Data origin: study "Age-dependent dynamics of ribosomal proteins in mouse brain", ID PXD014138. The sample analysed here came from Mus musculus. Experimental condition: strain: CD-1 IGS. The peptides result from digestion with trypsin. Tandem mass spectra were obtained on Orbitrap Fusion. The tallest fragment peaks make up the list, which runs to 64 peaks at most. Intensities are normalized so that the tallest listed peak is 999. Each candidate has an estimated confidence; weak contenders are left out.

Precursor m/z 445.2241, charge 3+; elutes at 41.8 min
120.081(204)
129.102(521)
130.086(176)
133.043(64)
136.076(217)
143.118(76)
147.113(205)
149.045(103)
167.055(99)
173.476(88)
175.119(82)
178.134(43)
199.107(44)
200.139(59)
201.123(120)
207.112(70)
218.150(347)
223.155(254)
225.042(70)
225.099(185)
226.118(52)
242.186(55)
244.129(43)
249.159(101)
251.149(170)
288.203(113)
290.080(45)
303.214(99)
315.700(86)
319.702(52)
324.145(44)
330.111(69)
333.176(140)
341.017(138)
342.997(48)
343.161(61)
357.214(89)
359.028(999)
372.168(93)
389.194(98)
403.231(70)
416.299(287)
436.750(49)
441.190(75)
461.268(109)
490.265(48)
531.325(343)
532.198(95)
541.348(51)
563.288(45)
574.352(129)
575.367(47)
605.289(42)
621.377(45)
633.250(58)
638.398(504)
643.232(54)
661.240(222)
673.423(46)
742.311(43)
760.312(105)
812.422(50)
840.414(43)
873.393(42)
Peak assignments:
m/z 147.113: y1
m/z 218.150: y2
m/z 333.176: y3
m/z 461.268: y4
m/z 574.352: y5
m/z 673.423: y6
m/z 225.099: b2
m/z 372.168: b3
m/z 532.198: b4
m/z 661.240: b5
m/z 760.312: b6
m/z 873.393: b7
m/z 129.102: y1-H2O
m/z 130.086: y1-NH3
m/z 200.139: y2-H2O
m/z 201.123: y2-NH3
m/z 643.232: b5-H2O
m/z 357.214: internal LKD
m/z 120.081: imm. F
m/z 133.043: imm. C(cam)
Proposed peptides:
- HSFC[Carbamidomethyl]EVLKDAK (prob. 99%)
Molecular formula: C58H92N16O18S
Monoisotopic mass: 1332.6496 Da
Matched intensity: 37%
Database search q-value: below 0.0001
From protein: NADH-ubiquinone oxidoreductase 75 kDa subunit, mitochondrial (Ndufs1, Q91VD9)
Species: Mus musculus
Order not shown by the fragments: H1-S2